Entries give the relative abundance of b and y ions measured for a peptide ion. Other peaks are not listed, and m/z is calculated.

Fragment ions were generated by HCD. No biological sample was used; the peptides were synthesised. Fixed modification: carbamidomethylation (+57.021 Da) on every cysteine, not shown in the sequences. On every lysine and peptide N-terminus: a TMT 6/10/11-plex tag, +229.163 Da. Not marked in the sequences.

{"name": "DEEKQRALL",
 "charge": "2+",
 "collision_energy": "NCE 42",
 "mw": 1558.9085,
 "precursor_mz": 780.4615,
 "productMz": [345.197,472.324,474.240,479.324,603.282,608.367,622.854,658.372,714.914,957.641,1088.599,1215.726],
 "ab": [100,16,39,18,33,92,50,31,24,32,18,54],
 "ion": ["b1","y4","b2","y6²⁺","b3","y8²⁺","b6²⁺","b7²⁺","b8²⁺","y6","b5","y8"]}

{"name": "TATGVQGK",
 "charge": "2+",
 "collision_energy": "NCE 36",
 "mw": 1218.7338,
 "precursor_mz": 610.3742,
 "productMz": [331.218,376.276,402.255,433.297,503.303,560.324,561.356,659.393,660.424,717.446,787.451,818.493,844.473,889.530],
 "ab": [79,15,69,96,55,45,100,79,32,77,59,92,12,90],
 "ion": ["b1","y1","b2","y2","b3","b4","y3","b5","y4","y5","b6","y6","b7","y7"]}

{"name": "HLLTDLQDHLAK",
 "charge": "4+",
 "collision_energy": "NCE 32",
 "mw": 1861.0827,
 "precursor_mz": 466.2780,
 "productMz": [184.118,240.660,297.202,347.726,349.232,367.229,376.276,405.240,406.745,434.905,447.313,470.774,480.313,525.811,527.316,560.397,583.324,584.830,593.397,635.354,651.854,691.896,694.445,697.456,809.472,812.483,922.556,940.541,1165.641],
 "ab": [7,14,8,4,14,100,24,16,8,4,80,8,91,2,28,39,6,35,11,85,2,15,2,13,7,13,3,2,2],
 "ion": ["b1²⁺","b2²⁺","b3²⁺","b4²⁺","y4²⁺","b1","y1","b5²⁺","y5²⁺","b9³⁺","y2","y6²⁺","b2","b7²⁺","y7²⁺","y3","b8²⁺","y8²⁺","b3","y9²⁺","b9²⁺","y10²⁺","b4","y4","b5","y5","b6","y6","b8"]}

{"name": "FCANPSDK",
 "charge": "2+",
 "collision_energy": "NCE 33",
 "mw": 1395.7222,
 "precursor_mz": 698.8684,
 "productMz": [376.276,377.239,491.303,510.753,537.269,578.335,608.306,675.387,722.349,789.430,819.402,860.468,906.434,1020.498,1021.461],
 "ab": [100,31,9,1,28,5,23,80,66,20,2,15,4,22,48],
 "ion": ["y1","b1","y2","y7²⁺","b2","y3","b3","y4","b4","y5","b5","y6","b6","y7","b7"]}

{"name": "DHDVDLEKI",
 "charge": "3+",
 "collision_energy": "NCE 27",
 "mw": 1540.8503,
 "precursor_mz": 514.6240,
 "productMz": [241.632,299.145,348.679,366.247,406.193,462.735,482.256,489.360,527.256,597.283,618.402,696.351,705.885,731.486,811.378,846.513,924.462,945.582],
 "ab": [4,37,24,3,100,19,4,35,20,11,28,3,1,10,9,16,1,1],
 "ion": ["b2²⁺","b3²⁺","b4²⁺","y4²⁺","b5²⁺","b6²⁺","b2","y2","b7²⁺","b3","y3","b4","b8²⁺","y4","b5","y5","b6","y6"]}

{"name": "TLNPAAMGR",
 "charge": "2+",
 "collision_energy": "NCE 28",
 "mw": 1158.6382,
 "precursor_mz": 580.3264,
 "productMz": [175.119,232.140,331.218,363.181,434.218,444.302,558.345,602.308,716.351,726.435,797.472,829.435,928.512,985.534],
 "ab": [47,8,51,7,6,30,100,63,31,18,50,37,18,20],
 "ion": ["y1","y2","b1","y3","y4","b2","b3","y6","y7","b5","b6","y8","b7","b8"]}

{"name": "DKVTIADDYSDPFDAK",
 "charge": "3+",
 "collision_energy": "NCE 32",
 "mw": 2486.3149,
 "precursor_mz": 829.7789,
 "productMz": [345.197,351.731,355.208,376.276,401.265,403.734,447.313,451.789,461.248,508.331,543.850,562.340,601.363,658.877,702.455,709.408,740.408,783.924,801.523,806.461,841.438,889.964,902.571,921.488,1008.520,1015.655,1021.012,1072.070,1086.692,1171.583,1201.719,1286.610,1316.746,1401.637,1472.674,1479.810,1566.842,1681.869],
 "ab": [10,5,1,21,10,30,66,29,3,27,21,33,50,100,3,17,22,13,3,78,69,2,3,8,9,3,5,1,2,5,3,3,5,2,2,1,1,5],
 "ion": ["b1","b2²⁺","y4²⁺","y1","b3²⁺","y5²⁺","y2","b4²⁺","y6²⁺","b5²⁺","b6²⁺","y3","b7²⁺","b8²⁺","b2","y4","b9²⁺","b10²⁺","b3","y5","b11²⁺","b12²⁺","b4","y6","y7","b5","b14²⁺","y15²⁺","b6","y8","b7","y9","b8","y10","y11","b9","b10","b11"]}